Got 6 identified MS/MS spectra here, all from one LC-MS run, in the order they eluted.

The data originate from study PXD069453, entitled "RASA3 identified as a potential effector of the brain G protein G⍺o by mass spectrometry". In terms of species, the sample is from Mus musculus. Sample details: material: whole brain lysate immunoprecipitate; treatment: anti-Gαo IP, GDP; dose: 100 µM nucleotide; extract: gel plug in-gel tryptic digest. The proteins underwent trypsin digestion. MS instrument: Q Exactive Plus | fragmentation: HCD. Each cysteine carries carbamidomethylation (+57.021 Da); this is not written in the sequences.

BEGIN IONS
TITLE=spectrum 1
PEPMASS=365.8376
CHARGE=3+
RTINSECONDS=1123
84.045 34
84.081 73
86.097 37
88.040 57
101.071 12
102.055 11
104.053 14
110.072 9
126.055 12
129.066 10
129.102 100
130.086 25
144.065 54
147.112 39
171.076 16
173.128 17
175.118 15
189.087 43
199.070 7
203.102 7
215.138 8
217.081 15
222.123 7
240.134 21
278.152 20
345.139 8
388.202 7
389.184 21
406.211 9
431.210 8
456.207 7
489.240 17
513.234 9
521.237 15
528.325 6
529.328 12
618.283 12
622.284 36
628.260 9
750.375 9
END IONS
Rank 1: DTEKTDQMK
Confidence: near certain, 99%
Other candidates: none
Mods: none
Precursor mass error: -0.4 ppm
From protein: Protein flightless-1 homolog (Flii, Q9JJ28)
Residues the ladder does not order: D1-T2
Identified fragments: imm. E-H2O at 84.045; imm. K-NH3 at 84.081; a1 at 88.040; imm. Q at 101.071; imm. E at 102.055; imm. M at 104.053; y1-H2O at 129.102; y1-NH3 at 130.086; y1 at 147.112; a2 at 189.087; b2-H2O at 199.070; b2 at 217.081; y2 at 278.152; internal-TDQ at 345.139; y3-H2O at 388.202; y3-NH3 at 389.184; y3 at 406.211; y7-H2O^2 at 431.210; b4-H2O at 456.207; y4 at 521.237; y5 at 622.284; y6 at 750.375

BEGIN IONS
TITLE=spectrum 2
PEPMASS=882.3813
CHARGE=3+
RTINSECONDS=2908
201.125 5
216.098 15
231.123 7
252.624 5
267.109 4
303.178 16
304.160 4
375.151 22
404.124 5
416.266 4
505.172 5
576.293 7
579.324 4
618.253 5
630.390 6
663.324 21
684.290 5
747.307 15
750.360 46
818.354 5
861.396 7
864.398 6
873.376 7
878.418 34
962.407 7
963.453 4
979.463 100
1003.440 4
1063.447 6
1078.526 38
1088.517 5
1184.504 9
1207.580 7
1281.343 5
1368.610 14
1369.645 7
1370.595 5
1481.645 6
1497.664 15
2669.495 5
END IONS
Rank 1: SQNKCESQTTCNEVTQSSCIQR
Confidence: near certain, 99%
Other candidates: none
Mods: only the fixed ones
Precursor mass error: -2.1 ppm
From protein: Isoform 6 of Ankyrin-2 (Ank2, Q8C8R3-6)
Residues the ladder does not order: S1-Q2, N3-E6, S7-Q8, C11-N12, Q21-R22
Identified fragments: internal-VT at 201.125; b2 at 216.098; y2 at 303.178; internal-CNE at 404.124; y3 at 416.266; internal-CESQ at 505.172; y4 at 576.293; y5 at 663.324; b6 at 747.307; y6 at 750.360; y7-NH3 at 861.396; y7 at 878.418; b8 at 962.407; y8 at 979.463; b9 at 1063.447; y9 at 1078.526; y10 at 1207.580; y12 at 1481.645

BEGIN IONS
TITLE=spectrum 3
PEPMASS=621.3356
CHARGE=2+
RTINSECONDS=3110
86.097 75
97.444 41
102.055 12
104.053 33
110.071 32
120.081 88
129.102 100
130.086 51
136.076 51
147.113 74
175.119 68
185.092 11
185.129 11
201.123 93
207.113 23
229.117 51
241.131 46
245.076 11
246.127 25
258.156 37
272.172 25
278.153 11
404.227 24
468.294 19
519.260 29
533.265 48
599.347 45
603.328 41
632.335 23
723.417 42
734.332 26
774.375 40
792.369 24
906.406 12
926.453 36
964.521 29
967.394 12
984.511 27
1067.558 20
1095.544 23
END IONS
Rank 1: TRPLPGTPSGMK
Confidence: very likely, 90%
Other candidates: none
Mods: none
Precursor mass error: -2.5 ppm
From protein: Cytospin-B (Specc1, Q5SXY1)
Residues the ladder does not order: T1-R2, P3-L4, P5-T7, P8-G10
Identified fragments: imm. L/I at 86.097; imm. M at 104.053; y1-H2O at 129.102; y1-NH3 at 130.086; y1 at 147.113; b2-NH3 at 241.131; b2 at 258.156; y2 at 278.153; b4 at 468.294; y5 at 519.260; b7 at 723.417; y8 at 774.375; b10 at 964.521; y10 at 984.511; b11 at 1095.544

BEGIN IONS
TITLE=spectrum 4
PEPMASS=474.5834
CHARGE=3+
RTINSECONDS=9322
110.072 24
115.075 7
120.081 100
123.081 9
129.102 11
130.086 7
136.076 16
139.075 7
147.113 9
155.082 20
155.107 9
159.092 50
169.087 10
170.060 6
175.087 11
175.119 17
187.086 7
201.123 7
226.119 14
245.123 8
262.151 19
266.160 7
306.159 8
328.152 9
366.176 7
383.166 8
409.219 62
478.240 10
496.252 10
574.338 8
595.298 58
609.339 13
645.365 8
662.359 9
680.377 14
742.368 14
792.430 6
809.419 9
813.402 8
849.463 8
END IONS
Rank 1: SGHTLLAFWFSR
Confidence: near certain, 99%
Other candidates: none
Mods: none
Precursor mass error: +2.2 ppm
From protein: Protein TANC2 (Tanc2, A2A690)
Residues the ladder does not order: S1-T4
Identified fragments: imm. H at 110.072; imm. F at 120.081; imm. W at 159.092; y1 at 175.119; y2-NH3 at 245.123; y2 at 262.151; b4 at 383.166; y3 at 409.219; b5-H2O at 478.240; b5 at 496.252; y4 at 595.298; b6 at 609.339; b7-H2O at 662.359; b7 at 680.377; y5 at 742.368; y6 at 813.402

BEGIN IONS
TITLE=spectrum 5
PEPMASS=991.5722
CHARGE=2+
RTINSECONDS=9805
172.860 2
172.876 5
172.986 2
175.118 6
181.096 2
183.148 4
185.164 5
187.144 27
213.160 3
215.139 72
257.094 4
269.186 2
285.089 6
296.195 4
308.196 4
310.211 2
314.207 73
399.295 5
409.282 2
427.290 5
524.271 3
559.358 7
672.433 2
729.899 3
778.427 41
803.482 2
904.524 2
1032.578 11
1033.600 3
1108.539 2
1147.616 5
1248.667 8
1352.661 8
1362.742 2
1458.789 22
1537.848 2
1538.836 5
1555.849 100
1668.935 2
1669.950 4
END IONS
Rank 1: TIVLPPLTDQTMIGTLLR
Confidence: near certain, 99%
Other candidates: none
Mods: none
Precursor mass error: +0.8 ppm
From protein: Protein unc-13 homolog A (Unc13a, Q4KUS2)
Residues the ladder does not order: T1-I2, P6-L7, G14-L17
Identified fragments: y1 at 175.118; internal-IV-CO at 185.164; a2 at 187.144; internal-IV at 213.160; b2 at 215.139; b3-H2O at 296.195; internal-LPP at 308.196; internal-VLP at 310.211; b3 at 314.207; a4 at 399.295; b4-H2O at 409.282; b4 at 427.290; internal-PPLTD at 524.271; y5 at 559.358; y6 at 672.433; y13^2 at 729.899; y14^2 at 778.427; y7 at 803.482; y8 at 904.524; y9 at 1032.578; y10 at 1147.616; y11 at 1248.667; y13 at 1458.789; y14-H2O at 1537.848; y14-NH3 at 1538.836; y14 at 1555.849; y15 at 1668.935; y15+i at 1669.950

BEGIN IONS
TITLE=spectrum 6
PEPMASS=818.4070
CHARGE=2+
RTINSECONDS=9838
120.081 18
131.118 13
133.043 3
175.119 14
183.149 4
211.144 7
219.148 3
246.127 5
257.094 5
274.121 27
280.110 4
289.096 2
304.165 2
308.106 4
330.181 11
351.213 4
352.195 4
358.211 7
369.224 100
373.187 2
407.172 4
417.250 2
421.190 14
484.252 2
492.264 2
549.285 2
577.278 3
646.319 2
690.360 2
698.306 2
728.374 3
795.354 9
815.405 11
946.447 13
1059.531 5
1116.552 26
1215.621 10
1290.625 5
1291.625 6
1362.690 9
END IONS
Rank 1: LCFVGLMSMIDPPR
Confidence: near certain, 99%
Other candidates: none
Mods: only the fixed ones
Precursor mass error: +0.7 ppm
Residues the ladder does not order: L1-C2, M9-I10
Identified fragments: imm. F at 120.081; imm. C(cam) at 133.043; y1 at 175.119; a2 at 246.127; b2 at 274.121; internal-CF-CO at 280.110; internal-FVG at 304.165; internal-CF at 308.106; y3-H2O at 351.213; y3-NH3 at 352.195; y3 at 369.224; internal-CFV at 407.172; internal-FVGL at 417.250; b3 at 421.190; y4 at 484.252; a5 at 549.285; b5 at 577.278; b6 at 690.360; y6 at 728.374; y7 at 815.405; y8 at 946.447; y9 at 1059.531; y10 at 1116.552; y11 at 1215.621; y12 at 1362.690